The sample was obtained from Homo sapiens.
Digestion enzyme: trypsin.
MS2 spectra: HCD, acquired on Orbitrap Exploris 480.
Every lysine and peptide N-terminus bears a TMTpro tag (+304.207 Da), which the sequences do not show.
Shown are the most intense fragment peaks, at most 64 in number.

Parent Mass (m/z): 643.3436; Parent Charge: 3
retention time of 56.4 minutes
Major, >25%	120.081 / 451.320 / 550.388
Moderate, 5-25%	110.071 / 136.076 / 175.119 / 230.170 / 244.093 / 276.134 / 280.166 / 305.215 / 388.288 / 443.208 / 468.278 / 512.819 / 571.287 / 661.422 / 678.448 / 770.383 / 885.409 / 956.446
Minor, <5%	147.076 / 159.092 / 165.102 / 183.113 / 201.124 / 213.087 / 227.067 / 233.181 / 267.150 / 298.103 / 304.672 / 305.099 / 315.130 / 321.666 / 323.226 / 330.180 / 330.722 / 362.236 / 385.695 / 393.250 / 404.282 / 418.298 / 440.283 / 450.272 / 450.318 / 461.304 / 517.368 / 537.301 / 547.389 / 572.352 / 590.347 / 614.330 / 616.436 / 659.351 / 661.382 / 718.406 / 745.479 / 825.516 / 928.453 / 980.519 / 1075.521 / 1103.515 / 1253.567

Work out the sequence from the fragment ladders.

For the precursor at m/z 643.3436 in charge state 3+, the neutral mass is 1927.009 Da.

Start at 19.018 (water plus a proton) and follow the y series from the C-terminus:
y1 451.320: +432.302 = K(+304.21)
y2 550.388: +99.068 = V
y3 678.448: +128.060 = Q
y4 825.516: +147.068 = F
What is left from the last y ion to MH+: 1102.50 = an unread stretch

b series | from N-terminus | start H+ (1.007):
b1 468.278: +467.271 = Y with the terminal +304.21
b2 571.287: +103.009 = C
b4 770.383: +199.096 = a gap, perhaps A + Q
b5 885.409: +115.026 = D
b6 956.446: +71.037 = A
b7 1103.515: +147.069 = F

These singly charged ions give only part of the sequence: YC[199.096 Da]DAFFQVK.

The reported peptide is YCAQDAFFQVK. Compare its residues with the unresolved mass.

199.096 = AQ (calculated 199.096)
Calculated mass 1927.016 Da; observed 1927.009 Da.

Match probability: 99%
Annotated peaks:
451.320	y(1)
550.388	y(2)
678.448	y(3)
825.516	y(4)
468.278	b(1)
571.287	b(2)
770.383	b(4)
885.409	b(5)
956.446	b(6)
1103.515	b(7)
661.422	y(3)-NH3
440.283	a(1)
614.330	a(3)
928.453	a(6)
1075.521	a(7)
244.093	int. QD
276.134	int. FQ
315.130	int. AQD
120.081	immonium F
136.076	immonium Y
305.215	intact tag